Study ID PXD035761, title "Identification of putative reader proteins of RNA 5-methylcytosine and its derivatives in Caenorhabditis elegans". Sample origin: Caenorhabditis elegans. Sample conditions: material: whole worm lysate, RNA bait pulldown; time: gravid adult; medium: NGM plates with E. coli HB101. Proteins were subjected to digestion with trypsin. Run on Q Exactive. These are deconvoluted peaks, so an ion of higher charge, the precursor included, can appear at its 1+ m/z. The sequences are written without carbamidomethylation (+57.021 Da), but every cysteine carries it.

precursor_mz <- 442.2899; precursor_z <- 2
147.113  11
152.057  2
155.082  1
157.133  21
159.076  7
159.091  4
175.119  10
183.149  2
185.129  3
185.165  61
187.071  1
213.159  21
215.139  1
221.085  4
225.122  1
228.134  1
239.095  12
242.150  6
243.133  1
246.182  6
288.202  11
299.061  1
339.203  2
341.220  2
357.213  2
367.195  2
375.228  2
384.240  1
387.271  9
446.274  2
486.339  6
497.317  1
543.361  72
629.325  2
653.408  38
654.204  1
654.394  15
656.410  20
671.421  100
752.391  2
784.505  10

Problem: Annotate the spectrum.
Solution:
175.119 y1
288.202 y2
387.271 y3
486.339 y4
543.361 y5
671.421 y6
784.505 y7
213.159 b2
341.220 b3
654.394 y6-NH3
384.240 y7-NH3(2+)
185.165 a2
242.150 LQ internal

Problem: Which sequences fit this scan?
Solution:
1) VLQGVVIR 99%

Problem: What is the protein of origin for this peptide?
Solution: Large ribosomal subunit protein uL14 (rpl-23, P48158), residues 76 to 83.

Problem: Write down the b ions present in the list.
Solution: b2 and b3.

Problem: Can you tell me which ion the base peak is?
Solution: m/z 671.421 corresponds to y6, i.e. the last 6 residues (QGVVIR), charge 1+.

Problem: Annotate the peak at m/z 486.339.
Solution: The identity of the m/z 486.339 peak is y4: the last 4 residues (VVIR), charge 1+.